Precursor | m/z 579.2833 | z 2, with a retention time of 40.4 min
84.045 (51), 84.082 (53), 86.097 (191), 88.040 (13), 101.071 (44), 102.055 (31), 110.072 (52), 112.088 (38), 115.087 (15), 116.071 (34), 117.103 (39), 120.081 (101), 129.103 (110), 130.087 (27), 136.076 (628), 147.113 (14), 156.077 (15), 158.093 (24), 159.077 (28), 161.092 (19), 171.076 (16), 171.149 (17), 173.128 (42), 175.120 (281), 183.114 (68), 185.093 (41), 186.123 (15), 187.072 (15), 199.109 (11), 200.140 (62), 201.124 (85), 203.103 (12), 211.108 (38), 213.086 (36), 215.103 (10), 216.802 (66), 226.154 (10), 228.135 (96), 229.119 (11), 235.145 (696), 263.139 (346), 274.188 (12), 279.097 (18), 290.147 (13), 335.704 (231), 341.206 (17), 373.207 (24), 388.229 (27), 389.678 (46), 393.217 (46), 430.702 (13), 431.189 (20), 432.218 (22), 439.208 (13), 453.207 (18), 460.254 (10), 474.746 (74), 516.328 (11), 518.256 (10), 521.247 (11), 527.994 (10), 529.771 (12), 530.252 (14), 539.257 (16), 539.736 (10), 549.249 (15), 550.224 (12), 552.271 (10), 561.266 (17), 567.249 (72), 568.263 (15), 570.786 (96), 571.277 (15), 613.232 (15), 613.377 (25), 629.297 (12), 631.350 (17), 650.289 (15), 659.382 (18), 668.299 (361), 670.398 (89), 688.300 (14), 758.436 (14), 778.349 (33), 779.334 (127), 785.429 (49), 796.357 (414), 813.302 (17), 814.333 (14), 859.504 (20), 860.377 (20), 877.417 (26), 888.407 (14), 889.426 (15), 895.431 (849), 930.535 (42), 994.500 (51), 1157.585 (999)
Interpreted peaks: y1 +R 175.120, y2 +D 290.147, y3 +Y 453.207, y4 +N 567.249, y5 +T 668.299, y6 +Q 796.357, y7 +V 895.431, y8 +V 994.500, b2 +YV 263.139, y1-NH3 158.093, y4-H2O 549.249, y4-NH3 550.224, y5-H2O 650.289, y6-H2O 778.349, y6-NH3 779.334, y6-H2O²⁺ 389.678, y7-H2O 877.417, y7-H2O²⁺ 439.208, a2 235.145, int. YD 279.097, Imm-Q-NH3 84.045, Imm-D 88.040, Imm-Q 101.071, Imm-R-NH3 112.088, Imm-Y 136.076
Rank 1: YVVQTNYDR
Confidence: firm
Also possible: none
Modified residues: none
Error: +0.7 ppm
Intensity explained: 54%
Bonds covered: 8 of 8
Protein match: Acid ceramidase (ASAH1, Q13510)
Protein positions: 315-323
Probably mixed in: NIATVVKGAER (2+), giving b2 228.135, y4 432.218, y6 659.382, y8 859.504, y9 930.535

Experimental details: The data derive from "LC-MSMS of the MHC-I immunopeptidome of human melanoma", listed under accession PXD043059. The sample under study is from Homo sapiens. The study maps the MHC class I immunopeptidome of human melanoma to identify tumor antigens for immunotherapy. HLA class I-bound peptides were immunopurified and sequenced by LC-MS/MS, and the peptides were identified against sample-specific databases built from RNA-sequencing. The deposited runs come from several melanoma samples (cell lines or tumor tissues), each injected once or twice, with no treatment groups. Recorded for this sample: extract: MHC class I immunoprecipitated peptides. Data were acquired on peptides that had not been treated with a protease. Spectra were acquired on orbitrap.